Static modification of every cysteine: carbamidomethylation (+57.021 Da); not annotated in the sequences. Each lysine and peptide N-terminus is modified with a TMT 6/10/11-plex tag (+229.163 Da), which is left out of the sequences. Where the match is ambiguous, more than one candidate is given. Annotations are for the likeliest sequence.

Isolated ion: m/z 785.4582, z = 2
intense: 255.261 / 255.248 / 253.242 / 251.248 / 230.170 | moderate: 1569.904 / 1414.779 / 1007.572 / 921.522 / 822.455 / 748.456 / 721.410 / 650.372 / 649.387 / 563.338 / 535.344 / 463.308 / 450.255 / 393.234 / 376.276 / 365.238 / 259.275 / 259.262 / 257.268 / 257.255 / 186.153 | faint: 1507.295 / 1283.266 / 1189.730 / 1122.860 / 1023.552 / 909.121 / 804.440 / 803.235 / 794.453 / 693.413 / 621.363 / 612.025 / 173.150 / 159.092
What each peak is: {"y1": 376.276, "y2": 463.308, "y3": 649.387, "y4": 748.456, "y7": 1007.572, "b1": 393.234, "b2": 450.255, "b3": 563.338, "b4": 650.372, "b5": 721.410, "b6": 822.455, "b7": 921.522, "b6-H2O": 804.440, "a1": 365.238, "a3": 535.344, "a5": 693.413, "parent": 1569.904, "imm(W)": 159.092, "intact tag": 230.170}
Match: YGLSATVWSK
P(correct): 99%
Mods: only the fixed ones | Share of listed intensity explained: 39% | Cleavages seen: 9 of 9 | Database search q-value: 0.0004 | Order taken from the database: none

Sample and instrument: Source species: Cyprinodon variegatus. Recorded for this sample: run type: fraction series; material: liver; sex: male; TMT mix: 5 ethinyl estradiol 100 ng/L pools and 5 solvent control (DMSO) pools; time: 7 days exposure. Protein digestion was performed with trypsin. The instrument used was LTQ Orbitrap Elite.